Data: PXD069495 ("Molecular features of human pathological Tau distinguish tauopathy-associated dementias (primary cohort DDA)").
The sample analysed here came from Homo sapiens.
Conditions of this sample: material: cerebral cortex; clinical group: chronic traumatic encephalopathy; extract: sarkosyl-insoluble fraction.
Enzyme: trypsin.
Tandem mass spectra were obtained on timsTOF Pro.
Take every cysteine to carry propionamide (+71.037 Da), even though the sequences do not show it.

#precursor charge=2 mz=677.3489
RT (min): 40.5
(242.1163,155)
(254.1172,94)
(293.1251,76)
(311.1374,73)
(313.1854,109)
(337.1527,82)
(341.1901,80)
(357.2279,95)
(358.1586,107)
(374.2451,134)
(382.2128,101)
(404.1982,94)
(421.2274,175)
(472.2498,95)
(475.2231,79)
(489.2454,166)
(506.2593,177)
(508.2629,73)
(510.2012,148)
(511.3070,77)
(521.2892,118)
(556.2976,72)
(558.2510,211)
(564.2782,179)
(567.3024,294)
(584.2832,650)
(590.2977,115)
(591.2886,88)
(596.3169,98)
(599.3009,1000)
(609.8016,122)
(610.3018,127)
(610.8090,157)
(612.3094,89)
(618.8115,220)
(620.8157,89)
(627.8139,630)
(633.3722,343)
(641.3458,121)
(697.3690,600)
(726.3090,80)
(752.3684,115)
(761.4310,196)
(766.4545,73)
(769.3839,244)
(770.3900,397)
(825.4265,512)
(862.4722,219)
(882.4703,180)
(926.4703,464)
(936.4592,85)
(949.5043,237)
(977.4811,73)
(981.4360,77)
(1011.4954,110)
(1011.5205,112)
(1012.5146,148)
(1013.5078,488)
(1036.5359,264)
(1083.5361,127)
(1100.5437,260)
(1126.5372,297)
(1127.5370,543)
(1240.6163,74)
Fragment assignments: y3 +M(ox)VR = 421.2274, y4 +Y = 584.2832, y5 +L = 697.3690, y6 +Q = 825.4265, y7 +T = 926.4703, y8 +S = 1013.5078, y9 +S = 1100.5437, y10^2 +P = 599.3009, y11^2 +G = 627.8139, b8 = 770.3900, y3-NH3 = 404.1982, y5-CH4SO = 633.3722, y6-CH4SO = 761.4310, y7-CH4SO = 862.4722, y8-CH4SO = 949.5043, y9-CH4SO = 1036.5359, y10-CH4SO^2 = 567.3024, y10-H2O^2 = 590.2977, y11-H2O^2 = 618.8115, int TQLY = 506.2593
Putative peptide: VGPSSTQLYM(ox)VR 99%
PTMs: oxidation on M10 | Elemental formula: C58H96N16O19S | Calculated monoisotopic mass: 1352.6758 Da | Intensity explained: 57% | From protein: Cytoplasmic FMR1-interacting protein 1 (CYFIP1, Q7L576) | Protein's organism: Homo sapiens | Measured neutral mass: 1352.683 Da